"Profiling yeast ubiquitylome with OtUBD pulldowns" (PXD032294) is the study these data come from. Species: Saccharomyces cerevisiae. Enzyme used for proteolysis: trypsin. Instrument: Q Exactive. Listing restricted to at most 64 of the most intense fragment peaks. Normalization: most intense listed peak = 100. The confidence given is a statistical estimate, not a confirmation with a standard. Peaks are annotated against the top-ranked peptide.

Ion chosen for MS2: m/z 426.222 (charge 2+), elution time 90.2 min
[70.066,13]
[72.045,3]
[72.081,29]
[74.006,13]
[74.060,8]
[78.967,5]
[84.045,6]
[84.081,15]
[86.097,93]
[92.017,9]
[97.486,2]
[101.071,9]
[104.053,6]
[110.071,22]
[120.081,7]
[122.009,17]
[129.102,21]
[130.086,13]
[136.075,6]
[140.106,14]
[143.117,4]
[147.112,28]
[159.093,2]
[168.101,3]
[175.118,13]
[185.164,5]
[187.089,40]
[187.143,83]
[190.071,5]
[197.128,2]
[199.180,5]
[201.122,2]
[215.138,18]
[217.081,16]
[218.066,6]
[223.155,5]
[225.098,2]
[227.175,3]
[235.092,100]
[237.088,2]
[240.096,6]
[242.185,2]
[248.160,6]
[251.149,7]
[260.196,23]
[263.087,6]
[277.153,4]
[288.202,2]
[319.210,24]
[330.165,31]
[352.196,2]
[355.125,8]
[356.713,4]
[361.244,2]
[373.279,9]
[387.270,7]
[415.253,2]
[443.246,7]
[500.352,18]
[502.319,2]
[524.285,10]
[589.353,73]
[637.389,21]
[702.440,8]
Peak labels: {"147.112": "y1", "260.196": "y2", "373.279": "y3", "502.319": "y4", "589.353": "y5", "702.440": "y6", "263.087": "b2", "129.102": "y1-H2O", "130.086": "y1-NH3", "242.185": "y2-H2O", "122.009": "a1", "235.092": "a2", "330.165": "internal-LSE", "443.246": "internal-LSEI", "84.045": "imm. E-H2O", "84.081": "imm. K-NH3", "86.097": "imm. L/I"}
Candidate: C(mmts)LSEIIK [99%]
Modifications: methylthio (MMTS) blocking on C1
Chemical formula: C36H66N8O11S2
Explained intensity: 48%
Bond coverage: 6 of 6
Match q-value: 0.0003
Protein's organism: Saccharomyces cerevisiae
Order not fixed by the main ion series: none